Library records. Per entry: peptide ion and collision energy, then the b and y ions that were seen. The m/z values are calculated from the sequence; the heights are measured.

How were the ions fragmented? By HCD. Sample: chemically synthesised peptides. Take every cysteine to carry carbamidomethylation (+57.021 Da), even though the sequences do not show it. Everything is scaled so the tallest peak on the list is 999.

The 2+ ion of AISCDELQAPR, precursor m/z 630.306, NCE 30
175.1190 40 y1
185.1284 260 b2
272.1717 240 y2
343.2088 260 y3
471.2674 220 y4
538.2455 80 y9++
584.3515 200 y5
594.7875 10 y10++
676.2607 20 b6
713.3940 210 y6
828.4210 460 y7
988.4517 220 y8
1075.4836 999 y9

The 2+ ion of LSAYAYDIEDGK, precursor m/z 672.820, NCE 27
147.1128 10 y1
201.1234 400 b2
204.1343 120 y2
272.1605 170 b3
319.1612 160 y3
435.2238 110 b4
448.2038 180 y4
455.7113 10 y8++
506.2609 90 b5
537.2429 90 y9++
561.2878 190 y5
572.7615 50 y10++
616.2775 20 y11++
669.3243 20 b6
676.3148 330 y6
784.3512 30 b7
839.3781 829 y7
910.4153 999 y8
1073.4786 529 y9
1144.5157 470 y10
1231.5477 270 y11

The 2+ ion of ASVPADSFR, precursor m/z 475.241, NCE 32
159.0764 70 b2
175.1190 50 y1
322.1874 10 y2
346.6718 839 y6++
396.2060 20 y7++
409.2194 210 y3
524.2463 190 y4
595.2834 290 y5
692.3362 999 y6
791.4046 30 y7

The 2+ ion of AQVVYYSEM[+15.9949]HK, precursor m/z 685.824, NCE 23
200.1030 899 b2
299.1714 899 b3
398.2398 400 b4
431.2071 50 y3
536.7421 150 y8++
560.2497 50 y4
561.3031 150 b5
586.2762 599 y9++
647.2817 250 y5
650.3055 100 y10++
724.3665 100 b6
810.3451 450 y6
973.4084 999 y7
1072.4768 749 y8
1171.5452 450 y9

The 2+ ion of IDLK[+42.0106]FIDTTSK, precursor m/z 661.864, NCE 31
147.1128 30 y1
229.1183 270 b2
234.1448 80 y2
335.1925 70 y3
342.2024 70 b3
436.2402 170 y4
491.2662 140 y8++
512.3079 80 b4
547.8082 150 y9++
551.2672 260 y5
659.3763 50 b5
664.3512 320 y6
811.4196 999 y7
981.5251 390 y8
1094.6093 180 y9
1209.6361 190 y10

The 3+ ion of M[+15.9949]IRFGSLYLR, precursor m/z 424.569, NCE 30
175.1190 240 y1
209.1176 10 b3++
226.1368 70 y3++
282.6788 20 y4++
288.2030 350 y2
311.1625 10 b5++
354.6785 30 b6++
417.2278 40 b3
451.2664 999 y3
506.2903 280 y8++
562.8324 200 y9++
564.3504 200 y4
621.3177 70 b5
651.3824 70 y5
708.3497 180 b6
821.4338 40 b7
855.4723 40 y7

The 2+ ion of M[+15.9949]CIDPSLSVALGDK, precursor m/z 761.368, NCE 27
147.1128 30 y1
262.1397 20 y2
308.0733 509 b2
319.1612 140 y3
421.1574 470 b3
432.2453 90 y4
493.7795 50 y10++
503.2824 140 y5
536.1843 400 b4
551.2930 20 y11++
602.3508 40 y6
687.8503 10 y13++
689.3828 130 y7
802.4669 50 y8
833.3532 30 b7
889.4989 60 y9
920.3852 10 b8
986.5517 999 y10
1019.4536 10 b9
1090.4907 20 b10
1101.5786 699 y11
1203.5748 10 b11
1214.6627 320 y12
1374.6934 40 y13

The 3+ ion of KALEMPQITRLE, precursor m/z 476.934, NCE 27
148.0604 60 y1
200.1394 20 b2
259.6503 20 y4++
261.1445 30 y2
313.2234 50 b3
316.1923 60 y5++
335.6833 20 b6++
399.7126 60 b7++
417.2456 80 y3
428.7480 659 y7++
442.2660 390 b4
494.2682 30 y8++
518.2933 939 y4
573.3065 969 b5
584.8290 50 b10++
631.3774 999 y5
641.3710 30 b11++
670.3593 120 b6
759.4359 200 y6
798.4178 300 b7
856.4887 130 y7

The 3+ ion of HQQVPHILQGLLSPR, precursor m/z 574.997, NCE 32
175.1190 20 y1
247.1295 10 b4++
266.1248 110 b2
272.1717 40 y2
295.6559 10 b5++
359.2037 60 y3
364.1854 999 b6++
394.1833 40 b3
420.7274 290 b7++
472.2878 90 y4
477.2694 110 b8++
493.2518 210 b4
541.2987 70 b9++
567.3431 40 y10++
569.8094 60 b10++
585.3719 50 y5
590.3045 100 b5
615.8695 160 y11++
626.3515 20 b11++
642.3933 330 y6
665.4037 20 y12++
727.3634 190 b6
729.4330 20 y13++
770.4519 370 y7
793.4623 30 y14++
840.4475 20 b7
883.5359 470 y8
996.6201 130 y9
1133.6790 20 y10
1230.7317 70 y11

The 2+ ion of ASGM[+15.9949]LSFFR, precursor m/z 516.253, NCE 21
159.0764 240 b2
175.1190 130 y1
216.0979 30 b3
322.1874 190 y2
363.1333 330 b4
408.7073 150 y6++
437.2180 639 y7++
469.2558 340 y3
476.2173 280 b5
480.7340 599 y8++
556.2878 999 y4
563.2494 90 b6
669.3719 689 y5
710.3178 40 b7
816.4073 120 y6
857.3862 30 b8
873.4287 480 y7
960.4608 50 y8